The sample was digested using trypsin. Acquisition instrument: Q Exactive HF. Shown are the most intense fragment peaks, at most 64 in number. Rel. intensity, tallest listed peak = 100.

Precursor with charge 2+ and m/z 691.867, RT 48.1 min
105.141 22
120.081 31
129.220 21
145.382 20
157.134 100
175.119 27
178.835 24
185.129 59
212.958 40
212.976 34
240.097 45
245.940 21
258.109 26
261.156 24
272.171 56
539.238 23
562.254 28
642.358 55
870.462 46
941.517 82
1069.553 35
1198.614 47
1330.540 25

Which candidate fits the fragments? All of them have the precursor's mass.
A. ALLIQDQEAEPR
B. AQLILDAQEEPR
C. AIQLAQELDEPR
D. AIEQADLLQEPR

D = AIEQADLLQEPR. Matched fragment ions of the b and y series: 4 for A, 2 for B, 4 for C and 8 for D.

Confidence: 99%
What each peak is: 175.12 y1 +R; 272.17 y2 +P; 642.36 y5 +LQE; 870.46 y7 +DL; 941.52 y8 +A; 1069.55 y9 +Q; 1198.61 y10 +E; 185.13 b2 +AI; 157.13 a2; 240.10 internal EQ-H2O; 258.11 internal EQ